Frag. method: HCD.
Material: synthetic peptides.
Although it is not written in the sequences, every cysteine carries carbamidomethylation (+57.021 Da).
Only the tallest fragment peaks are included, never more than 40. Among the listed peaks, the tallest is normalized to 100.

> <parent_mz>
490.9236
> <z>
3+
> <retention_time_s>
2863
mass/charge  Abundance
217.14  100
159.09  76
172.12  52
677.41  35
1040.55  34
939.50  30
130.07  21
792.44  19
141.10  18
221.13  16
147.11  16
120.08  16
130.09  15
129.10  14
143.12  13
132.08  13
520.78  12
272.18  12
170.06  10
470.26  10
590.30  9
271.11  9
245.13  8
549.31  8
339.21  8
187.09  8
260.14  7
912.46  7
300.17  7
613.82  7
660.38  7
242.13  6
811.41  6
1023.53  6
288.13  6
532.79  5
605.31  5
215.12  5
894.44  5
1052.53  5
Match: MLWTFDNRFLK (0.99)
PTMs: none; Formula: C70H103N17O16S; Calculated monoisotopic mass: 1469.7489 Da; Measured neutral mass: 1469.749 Da; Order taken from the database: M1-L2, N7-L10
What each peak is: 217.14 (a2), 159.09 (immonium W), 677.41 (y5), 1040.55 (y8), 939.50 (y7), 792.44 (y6), 147.11 (y1), 120.08 (immonium F), 130.09 (y1-NH3), 129.10 (y1-H2O), 520.78 (y8++), 272.18 (LW-CO internal), 470.26 (y7++), 245.13 (b2), 339.21 (y5++), 260.14 (WT-CO internal), 300.17 (LW internal), 613.82 (y9++), 660.38 (y5-NH3), 1023.53 (y8-NH3), 288.13 (WT internal), 605.31 (y9-NH3++)